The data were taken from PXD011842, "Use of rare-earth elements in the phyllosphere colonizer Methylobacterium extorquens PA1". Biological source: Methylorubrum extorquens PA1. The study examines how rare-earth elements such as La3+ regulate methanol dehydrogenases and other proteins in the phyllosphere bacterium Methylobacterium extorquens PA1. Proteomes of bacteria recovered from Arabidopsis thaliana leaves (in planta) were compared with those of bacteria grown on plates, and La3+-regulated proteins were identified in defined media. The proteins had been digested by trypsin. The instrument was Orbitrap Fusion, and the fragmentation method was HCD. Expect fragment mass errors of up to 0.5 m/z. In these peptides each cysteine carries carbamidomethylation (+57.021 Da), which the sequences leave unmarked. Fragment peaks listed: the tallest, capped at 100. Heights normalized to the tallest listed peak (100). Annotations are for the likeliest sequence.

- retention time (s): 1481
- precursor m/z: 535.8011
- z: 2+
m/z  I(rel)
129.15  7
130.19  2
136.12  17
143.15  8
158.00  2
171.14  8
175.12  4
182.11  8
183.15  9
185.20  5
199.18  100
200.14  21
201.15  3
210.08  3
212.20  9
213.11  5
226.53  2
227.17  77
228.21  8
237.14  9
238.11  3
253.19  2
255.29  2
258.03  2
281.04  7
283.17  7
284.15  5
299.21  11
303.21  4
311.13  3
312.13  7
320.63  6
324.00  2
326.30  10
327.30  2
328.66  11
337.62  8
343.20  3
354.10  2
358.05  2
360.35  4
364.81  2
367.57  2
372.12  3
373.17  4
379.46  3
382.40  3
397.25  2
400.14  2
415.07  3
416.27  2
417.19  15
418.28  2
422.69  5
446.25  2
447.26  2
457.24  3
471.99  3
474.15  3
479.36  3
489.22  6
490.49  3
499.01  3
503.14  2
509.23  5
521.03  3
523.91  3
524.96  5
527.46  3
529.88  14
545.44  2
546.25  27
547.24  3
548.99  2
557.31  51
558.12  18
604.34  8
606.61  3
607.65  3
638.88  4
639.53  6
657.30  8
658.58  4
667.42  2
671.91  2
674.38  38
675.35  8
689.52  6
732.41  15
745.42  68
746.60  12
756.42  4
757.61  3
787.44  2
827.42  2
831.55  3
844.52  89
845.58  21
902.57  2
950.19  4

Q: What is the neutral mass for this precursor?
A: 1069.588 Da, the result of (m/z minus 1.00728) times 2.

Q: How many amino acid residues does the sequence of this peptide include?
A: The peptide has 10 residues.

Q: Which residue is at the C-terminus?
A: R = arginine.

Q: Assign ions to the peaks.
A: y1 +R 175.12; y3 +GA 303.21; y4 +N 417.19; y5 +E 546.25; y6 +Q 674.38; y7 +A 745.42; y8 +V 844.52; b2 +LI 227.17; b3 +V 326.30; b4 +A 397.25; y6-NH3 657.30; y6-H2O^2 328.66; a2 199.18; y4 isotope 418.28; y5 isotope 547.24; y6 isotope 675.35; y7 isotope 746.60; y8 isotope 845.58

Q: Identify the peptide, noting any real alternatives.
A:
* LIVAQENGAR 99%

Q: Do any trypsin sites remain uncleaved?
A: None present.